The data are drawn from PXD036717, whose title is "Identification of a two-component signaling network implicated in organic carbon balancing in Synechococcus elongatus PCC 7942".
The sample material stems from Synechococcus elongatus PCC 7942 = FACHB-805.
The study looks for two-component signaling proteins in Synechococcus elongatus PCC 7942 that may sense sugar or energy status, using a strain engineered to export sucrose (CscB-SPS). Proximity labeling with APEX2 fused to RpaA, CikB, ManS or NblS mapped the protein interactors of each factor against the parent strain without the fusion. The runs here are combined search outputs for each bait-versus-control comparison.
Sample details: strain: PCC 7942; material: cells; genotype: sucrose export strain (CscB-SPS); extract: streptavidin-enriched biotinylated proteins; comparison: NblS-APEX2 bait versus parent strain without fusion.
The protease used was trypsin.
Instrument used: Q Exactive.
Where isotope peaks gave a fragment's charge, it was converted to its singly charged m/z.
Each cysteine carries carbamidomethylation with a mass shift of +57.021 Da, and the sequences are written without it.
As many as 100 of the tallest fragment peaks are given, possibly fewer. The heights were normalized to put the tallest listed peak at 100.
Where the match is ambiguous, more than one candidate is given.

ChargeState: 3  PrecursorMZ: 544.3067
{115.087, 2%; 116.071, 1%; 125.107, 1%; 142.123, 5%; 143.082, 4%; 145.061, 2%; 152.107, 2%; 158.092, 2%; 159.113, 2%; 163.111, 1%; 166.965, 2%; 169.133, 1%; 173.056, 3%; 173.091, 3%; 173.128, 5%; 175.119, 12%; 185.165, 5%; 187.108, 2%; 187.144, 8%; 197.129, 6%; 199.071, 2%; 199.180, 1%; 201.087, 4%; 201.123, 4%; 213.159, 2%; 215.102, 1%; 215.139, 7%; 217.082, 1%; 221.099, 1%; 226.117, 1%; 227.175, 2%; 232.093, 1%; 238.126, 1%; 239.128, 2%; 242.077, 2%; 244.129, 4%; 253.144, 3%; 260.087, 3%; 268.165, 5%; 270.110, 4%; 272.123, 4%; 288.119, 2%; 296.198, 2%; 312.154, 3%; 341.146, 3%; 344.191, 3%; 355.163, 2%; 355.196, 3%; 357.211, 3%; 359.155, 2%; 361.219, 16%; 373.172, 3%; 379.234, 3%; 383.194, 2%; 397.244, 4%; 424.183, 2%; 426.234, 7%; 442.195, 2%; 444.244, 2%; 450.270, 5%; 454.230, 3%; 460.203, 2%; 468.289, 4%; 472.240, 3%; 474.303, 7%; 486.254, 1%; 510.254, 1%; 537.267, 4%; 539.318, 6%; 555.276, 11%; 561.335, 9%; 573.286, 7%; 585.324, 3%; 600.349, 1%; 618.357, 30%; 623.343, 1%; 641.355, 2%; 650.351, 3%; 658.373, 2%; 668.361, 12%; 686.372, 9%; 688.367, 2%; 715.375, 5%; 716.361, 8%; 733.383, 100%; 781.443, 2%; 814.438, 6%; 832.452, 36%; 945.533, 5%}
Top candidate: LTAAESLLVNGSISVR with an M+1 precursor
ID confidence: 0.90
Elemental formula: C70H124N20O24; Precursor neutral mass: 1629.898 Da (M+1 peak)
Annotation:
y1-17	158.092
y1	175.119
a2	187.144
b2-18	197.129
b2	215.139
internal TAA-18	226.117
internal TAA	244.129
b3-18	268.165
internal AES-18	270.110
internal AAE	272.123
internal AES	288.119
y3-17	344.191
b4	357.211
internal AAES	359.155
y3	361.219
internal TAAE	373.172
y4	474.303
b5	486.254
b6-18	555.276
y5	561.335
b6	573.286
y6-18	600.349
y6	618.357
a7	658.373
b7-18	668.361
b7	686.372
y7-17	715.375
b8-18	781.443
y8-17	814.438